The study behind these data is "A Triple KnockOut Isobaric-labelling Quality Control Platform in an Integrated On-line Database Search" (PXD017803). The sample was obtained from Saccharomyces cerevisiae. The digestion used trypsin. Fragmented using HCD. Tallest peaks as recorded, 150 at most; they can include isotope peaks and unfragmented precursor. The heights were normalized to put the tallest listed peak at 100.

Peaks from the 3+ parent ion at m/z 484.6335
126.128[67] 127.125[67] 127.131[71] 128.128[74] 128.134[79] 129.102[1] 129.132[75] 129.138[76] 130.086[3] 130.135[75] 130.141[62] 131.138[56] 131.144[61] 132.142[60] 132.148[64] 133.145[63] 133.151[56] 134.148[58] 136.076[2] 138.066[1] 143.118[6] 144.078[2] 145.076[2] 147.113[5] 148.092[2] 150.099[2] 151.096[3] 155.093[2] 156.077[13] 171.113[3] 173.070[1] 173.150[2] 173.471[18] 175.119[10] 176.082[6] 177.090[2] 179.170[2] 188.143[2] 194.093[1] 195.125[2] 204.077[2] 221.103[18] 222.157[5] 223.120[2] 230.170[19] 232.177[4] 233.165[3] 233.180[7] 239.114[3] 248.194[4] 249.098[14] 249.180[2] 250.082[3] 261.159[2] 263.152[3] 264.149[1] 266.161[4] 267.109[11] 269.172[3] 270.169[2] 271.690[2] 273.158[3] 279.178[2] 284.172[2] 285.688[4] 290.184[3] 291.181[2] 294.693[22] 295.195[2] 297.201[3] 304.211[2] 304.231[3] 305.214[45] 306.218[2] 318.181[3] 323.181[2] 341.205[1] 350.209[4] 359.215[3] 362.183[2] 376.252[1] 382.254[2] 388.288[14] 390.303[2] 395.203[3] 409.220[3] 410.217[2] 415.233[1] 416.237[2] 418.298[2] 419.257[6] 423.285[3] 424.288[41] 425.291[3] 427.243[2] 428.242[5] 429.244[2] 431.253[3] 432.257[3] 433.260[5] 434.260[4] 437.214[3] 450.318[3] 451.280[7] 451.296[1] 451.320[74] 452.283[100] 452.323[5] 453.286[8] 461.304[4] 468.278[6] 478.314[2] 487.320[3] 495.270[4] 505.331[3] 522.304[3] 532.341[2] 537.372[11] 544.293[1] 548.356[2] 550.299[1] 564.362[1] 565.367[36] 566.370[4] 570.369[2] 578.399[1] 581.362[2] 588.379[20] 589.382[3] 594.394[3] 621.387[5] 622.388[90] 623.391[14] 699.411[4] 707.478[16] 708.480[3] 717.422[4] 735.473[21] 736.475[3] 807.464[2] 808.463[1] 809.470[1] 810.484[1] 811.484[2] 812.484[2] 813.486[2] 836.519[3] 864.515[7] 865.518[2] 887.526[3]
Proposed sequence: [+304.2054]-FLGLEHK[+304.2054], high, 99%
Modified residues: an iTRAQ 8-plex tag on the N-terminus and an iTRAQ 8-plex tag on K7
Elemental formula: C54[13C]14H110N16[15N]2O16
Matched intensity: 28%
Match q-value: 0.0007
Protein match: Eukaryotic translation initiation factor 5 (TIF5, P38431)
Position in protein: 331-337
Stretches of unproven order: none
Assigned peaks: {"294.693": "y2^2", "295.195": "y2^2 isotope", "305.214": "tag ion", "306.218": "tag ion isotope", "350.209": "y3-H2O^2", "359.215": "y3^2", "424.288": "a1", "425.291": "a1 isotope", "437.214": "int. GLEH", "451.320": "y1", "452.283": "b1", "452.323": "y1 isotope", "453.286": "b1 isotope", "537.372": "a2", "565.367": "b2", "566.370": "b2 isotope", "570.369": "y2-H2O", "588.379": "y2", "589.382": "y2 isotope", "594.394": "a3", "622.388": "b3", "623.391": "b3 isotope", "699.411": "y3-H2O", "707.478": "a4", "708.480": "a4 isotope", "717.422": "y3", "735.473": "b4", "736.475": "b4 isotope", "836.519": "a5", "864.515": "b5", "865.518": "b5 isotope", "887.526": "y5"}